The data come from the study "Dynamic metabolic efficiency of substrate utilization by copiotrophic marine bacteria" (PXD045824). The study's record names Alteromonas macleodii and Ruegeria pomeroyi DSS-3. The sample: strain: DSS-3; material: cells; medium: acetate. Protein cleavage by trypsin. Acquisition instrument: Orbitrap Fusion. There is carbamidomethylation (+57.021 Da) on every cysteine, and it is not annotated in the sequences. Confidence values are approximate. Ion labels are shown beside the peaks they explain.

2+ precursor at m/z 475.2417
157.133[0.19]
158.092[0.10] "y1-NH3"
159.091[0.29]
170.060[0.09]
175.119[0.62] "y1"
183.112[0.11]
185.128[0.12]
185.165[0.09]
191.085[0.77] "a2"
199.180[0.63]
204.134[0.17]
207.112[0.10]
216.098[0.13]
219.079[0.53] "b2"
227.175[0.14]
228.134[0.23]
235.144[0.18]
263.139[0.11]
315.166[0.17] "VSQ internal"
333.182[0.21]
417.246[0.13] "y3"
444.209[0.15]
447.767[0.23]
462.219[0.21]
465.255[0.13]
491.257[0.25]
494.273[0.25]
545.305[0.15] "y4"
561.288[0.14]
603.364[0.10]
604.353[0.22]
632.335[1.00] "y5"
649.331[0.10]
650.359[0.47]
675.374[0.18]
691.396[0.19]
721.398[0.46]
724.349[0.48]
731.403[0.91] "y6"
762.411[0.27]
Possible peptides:
  SMVSQIER (prob. 99%)
PTMs: none | Elemental formula: C38H68N12O14S | Mass error: -1.1 ppm | Organism: Ruegeria pomeroyi
Likely co-fragmented peptide: AGVAGVGYVR (2+, m/z 474.77): b3 228.134, y4 494.273, y6 650.359, y7 721.398